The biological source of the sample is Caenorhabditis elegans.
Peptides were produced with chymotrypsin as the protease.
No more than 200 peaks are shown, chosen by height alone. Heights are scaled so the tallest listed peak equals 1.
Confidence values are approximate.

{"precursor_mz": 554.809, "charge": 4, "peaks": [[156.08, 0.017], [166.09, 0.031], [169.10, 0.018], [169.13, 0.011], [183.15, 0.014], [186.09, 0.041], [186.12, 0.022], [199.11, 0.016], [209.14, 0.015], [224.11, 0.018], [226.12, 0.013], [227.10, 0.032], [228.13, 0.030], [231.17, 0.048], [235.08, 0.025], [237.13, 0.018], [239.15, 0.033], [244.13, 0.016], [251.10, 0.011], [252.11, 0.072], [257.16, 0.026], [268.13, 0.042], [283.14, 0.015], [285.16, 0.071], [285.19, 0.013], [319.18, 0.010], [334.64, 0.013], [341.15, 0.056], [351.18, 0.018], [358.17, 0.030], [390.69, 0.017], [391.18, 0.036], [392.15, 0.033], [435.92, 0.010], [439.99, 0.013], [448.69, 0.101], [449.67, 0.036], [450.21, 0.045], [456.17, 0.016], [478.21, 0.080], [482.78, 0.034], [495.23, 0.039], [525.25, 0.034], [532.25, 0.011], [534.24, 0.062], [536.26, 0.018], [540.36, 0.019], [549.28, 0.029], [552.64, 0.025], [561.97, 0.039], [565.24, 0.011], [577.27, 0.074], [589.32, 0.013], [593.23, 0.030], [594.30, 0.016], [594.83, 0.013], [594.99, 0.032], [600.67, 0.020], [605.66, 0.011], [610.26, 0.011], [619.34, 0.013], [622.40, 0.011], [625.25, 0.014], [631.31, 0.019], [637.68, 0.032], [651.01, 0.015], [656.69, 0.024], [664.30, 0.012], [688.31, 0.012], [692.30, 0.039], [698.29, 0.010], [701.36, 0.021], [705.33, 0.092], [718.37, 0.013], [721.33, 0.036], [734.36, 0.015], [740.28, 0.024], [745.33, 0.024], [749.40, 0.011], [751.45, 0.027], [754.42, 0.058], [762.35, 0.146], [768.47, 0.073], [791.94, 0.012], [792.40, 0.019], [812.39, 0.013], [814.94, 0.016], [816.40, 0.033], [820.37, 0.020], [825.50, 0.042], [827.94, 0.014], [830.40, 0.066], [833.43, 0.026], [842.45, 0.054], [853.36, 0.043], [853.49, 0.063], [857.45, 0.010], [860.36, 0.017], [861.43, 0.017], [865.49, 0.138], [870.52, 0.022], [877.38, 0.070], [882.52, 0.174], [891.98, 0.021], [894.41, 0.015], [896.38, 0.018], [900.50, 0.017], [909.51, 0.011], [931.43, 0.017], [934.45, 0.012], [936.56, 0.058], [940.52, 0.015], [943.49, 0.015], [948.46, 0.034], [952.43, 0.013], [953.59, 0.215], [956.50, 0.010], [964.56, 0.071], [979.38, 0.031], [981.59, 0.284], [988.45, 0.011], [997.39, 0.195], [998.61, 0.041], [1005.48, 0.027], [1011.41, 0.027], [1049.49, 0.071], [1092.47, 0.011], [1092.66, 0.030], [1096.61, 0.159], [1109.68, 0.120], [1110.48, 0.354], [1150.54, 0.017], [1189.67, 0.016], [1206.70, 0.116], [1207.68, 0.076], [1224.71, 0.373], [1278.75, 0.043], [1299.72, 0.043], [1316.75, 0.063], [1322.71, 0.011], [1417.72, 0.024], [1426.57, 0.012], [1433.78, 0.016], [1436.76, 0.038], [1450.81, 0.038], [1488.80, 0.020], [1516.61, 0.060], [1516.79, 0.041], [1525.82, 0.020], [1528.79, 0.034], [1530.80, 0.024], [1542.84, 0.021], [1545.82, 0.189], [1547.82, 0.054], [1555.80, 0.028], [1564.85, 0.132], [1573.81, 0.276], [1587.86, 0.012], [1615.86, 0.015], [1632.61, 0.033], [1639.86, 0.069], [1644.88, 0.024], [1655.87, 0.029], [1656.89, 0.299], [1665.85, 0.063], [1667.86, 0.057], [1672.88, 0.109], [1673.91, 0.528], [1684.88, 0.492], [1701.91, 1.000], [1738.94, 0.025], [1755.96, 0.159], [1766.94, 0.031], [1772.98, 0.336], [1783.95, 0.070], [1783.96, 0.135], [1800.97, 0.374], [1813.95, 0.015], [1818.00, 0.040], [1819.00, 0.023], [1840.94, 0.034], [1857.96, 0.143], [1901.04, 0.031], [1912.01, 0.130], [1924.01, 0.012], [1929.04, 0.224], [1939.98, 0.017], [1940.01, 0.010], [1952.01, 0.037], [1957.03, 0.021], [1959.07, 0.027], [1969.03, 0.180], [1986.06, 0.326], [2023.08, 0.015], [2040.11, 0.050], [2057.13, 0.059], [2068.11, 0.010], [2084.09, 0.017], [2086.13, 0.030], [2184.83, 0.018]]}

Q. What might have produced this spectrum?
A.
1. KGVVRVENVKDPENHVQGVL [99%]

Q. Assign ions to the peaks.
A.
m/z 1701.91: b15
m/z 1673.91: a15
m/z 1684.88: b15-NH3
m/z 1800.97: b16
m/z 1224.71: b11
m/z 1772.98: a16
m/z 1986.06: b18
m/z 981.59: b9
m/z 1929.04: b17
m/z 953.59: a9
m/z 1969.03: b18-NH3
m/z 882.52: b8
m/z 865.49: b8-NH3
m/z 1564.85: b14
m/z 1912.01: b17-NH3
m/z 1109.68: b10
m/z 1206.70: b11-H2O
m/z 705.33: int PENHVQ
m/z 478.21: int PENH
m/z 1207.68: b11-NH3
m/z 577.27: int PENHV
m/z 768.47: b7
m/z 252.11: int NH
m/z 964.56: b9-NH3
m/z 285.16: int VQG
m/z 1783.95: b16-NH3
m/z 341.15: int PEN
m/z 1547.82: b14-NH3
m/z 842.45: b15-H2O^2+
m/z 231.17: y2
m/z 186.09: int QG
m/z 1450.81: b13
m/z 482.78: b9-NH3^2+
m/z 227.10: int PE
m/z 1901.04: a17
m/z 228.13: int VQ
m/z 1092.66: b10-NH3
m/z 751.45: b7-NH3
m/z 186.12: b2
m/z 891.98: b16-H2O^2+
m/z 540.36: b5
m/z 169.10: b2-NH3
m/z 351.18: int NHV
m/z 224.11: int NH-CO
m/z 237.13: int HV
m/z 199.11: int PE-CO
m/z 456.17: int DPEN
m/z 1433.78: b13-NH3
m/z 244.13: int KD
m/z 209.14: int HV-CO
m/z 285.19: b3
m/z 622.40: b6-NH3
m/z 749.40: y7-NH3
m/z 2068.11: b19-NH3
m/z 956.50: b17-NH3^2+

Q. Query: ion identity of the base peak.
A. The peak at m/z 1701.91 comes from b15, that is, the first 15 residues (KGVVRVENVKDPENH), charge 1+.